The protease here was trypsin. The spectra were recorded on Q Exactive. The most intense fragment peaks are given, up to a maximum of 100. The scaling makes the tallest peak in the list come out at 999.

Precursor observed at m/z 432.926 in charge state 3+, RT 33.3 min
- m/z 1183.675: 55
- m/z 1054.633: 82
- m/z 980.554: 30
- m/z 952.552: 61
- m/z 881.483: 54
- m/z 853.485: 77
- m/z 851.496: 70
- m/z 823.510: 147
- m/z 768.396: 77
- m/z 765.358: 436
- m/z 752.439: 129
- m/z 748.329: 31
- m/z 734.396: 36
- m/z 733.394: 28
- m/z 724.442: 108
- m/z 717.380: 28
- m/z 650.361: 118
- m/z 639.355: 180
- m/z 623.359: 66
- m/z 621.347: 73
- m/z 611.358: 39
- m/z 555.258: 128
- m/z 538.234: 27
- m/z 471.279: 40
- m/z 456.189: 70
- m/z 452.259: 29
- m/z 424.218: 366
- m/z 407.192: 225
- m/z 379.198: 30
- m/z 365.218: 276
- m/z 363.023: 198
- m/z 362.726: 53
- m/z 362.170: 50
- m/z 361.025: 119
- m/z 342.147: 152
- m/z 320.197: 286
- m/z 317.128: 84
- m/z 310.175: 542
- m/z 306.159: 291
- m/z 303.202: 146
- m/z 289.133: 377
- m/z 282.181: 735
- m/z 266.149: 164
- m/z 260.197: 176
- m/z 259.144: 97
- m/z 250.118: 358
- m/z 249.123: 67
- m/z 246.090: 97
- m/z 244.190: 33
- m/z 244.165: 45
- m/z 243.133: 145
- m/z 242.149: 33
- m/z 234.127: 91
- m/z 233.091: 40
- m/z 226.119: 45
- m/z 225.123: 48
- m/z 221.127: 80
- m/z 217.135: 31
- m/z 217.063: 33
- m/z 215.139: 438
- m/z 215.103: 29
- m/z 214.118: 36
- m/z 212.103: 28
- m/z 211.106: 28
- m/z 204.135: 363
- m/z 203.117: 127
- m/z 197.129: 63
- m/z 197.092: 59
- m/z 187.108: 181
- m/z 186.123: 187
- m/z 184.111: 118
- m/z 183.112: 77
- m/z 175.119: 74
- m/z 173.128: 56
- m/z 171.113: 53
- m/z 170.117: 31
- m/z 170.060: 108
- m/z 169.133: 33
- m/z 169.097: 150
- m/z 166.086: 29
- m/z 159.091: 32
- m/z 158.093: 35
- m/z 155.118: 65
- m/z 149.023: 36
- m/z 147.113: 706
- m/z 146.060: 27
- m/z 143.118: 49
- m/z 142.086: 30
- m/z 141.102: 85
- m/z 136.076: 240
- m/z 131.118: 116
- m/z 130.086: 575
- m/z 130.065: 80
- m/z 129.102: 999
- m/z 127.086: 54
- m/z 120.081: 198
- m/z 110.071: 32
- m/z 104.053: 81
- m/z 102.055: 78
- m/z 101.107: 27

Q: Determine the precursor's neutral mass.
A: 1295.756 Da, found by subtracting 1.00728 from the m/z and multiplying the difference by 3.

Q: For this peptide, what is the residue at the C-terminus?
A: Lysine (K).

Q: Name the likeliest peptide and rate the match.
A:
1) IEIARPNSIVGK [99%]

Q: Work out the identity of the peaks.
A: 129.102 [y1-H2O], 147.113 [y1], 130.086 [y1-NH3], 215.139 [a2], 204.135 [y2], 186.123 [y2-H2O], 187.108 [y2-NH3], 303.202 [y3], 243.133 [b2], 1054.633 [y10], 102.055 [imm E], 853.485 [y8-NH3], 1183.675 [y11], 881.483 [b8], 225.123 [b2-H2O], 471.279 [y9 2+], 101.107 [imm K]